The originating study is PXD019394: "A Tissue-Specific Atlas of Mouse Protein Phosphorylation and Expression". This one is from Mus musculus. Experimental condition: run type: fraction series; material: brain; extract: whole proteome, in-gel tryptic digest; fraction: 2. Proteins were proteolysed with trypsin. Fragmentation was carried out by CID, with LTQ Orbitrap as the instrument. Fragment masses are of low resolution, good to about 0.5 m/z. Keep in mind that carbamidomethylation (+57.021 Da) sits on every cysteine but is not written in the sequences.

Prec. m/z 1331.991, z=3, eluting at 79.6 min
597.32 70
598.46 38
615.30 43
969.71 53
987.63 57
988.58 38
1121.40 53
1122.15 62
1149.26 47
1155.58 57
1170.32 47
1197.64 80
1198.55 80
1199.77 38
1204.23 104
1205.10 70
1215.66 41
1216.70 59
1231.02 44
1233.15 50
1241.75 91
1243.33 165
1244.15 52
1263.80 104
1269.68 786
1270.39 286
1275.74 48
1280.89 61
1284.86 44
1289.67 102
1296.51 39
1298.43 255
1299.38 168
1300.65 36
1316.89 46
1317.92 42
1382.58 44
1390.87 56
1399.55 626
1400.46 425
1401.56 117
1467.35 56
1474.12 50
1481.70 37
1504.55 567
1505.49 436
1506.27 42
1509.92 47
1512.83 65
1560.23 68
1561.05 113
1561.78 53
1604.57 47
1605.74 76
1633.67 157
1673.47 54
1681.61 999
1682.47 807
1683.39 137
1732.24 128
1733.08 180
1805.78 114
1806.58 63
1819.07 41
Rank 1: STPVFTPGSLPIPSQPEFSHDIFIPSPSLEEPSDDVK (90%)
PTMs: none
Formula: C182H273N41O60
Calculated monoisotopic mass: 3992.9571 Da
Matched intensity: 49%
Precursor neutral mass: 3992.951 Da
Order taken from the database: S1-T2, P3-V4, P7-G8, P11-I12, P13-Q15, P16-F23, P25-S26, P27-K37
Peak annotations: 615.30 is b6-H2O, 987.63 is b10, 988.58 is b10 iso1, 1197.64 is b12, 1204.23 is y33(3+), 1215.66 is y11, 1241.75 is b23(2+), 1243.33 is y22(2+), 1269.68 is y35(3+), 1298.43 is b24(2+), 1382.58 is y13-NH3, 1399.55 is y13 or y25(2+), 1504.55 is y27(2+), 1509.92 is b15, 1512.83 is y14, 1561.05 is y28(2+), 1604.57 is y29(2+), 1681.61 is y31(2+), 1732.24 is y32(2+), 1805.78 is y33(2+)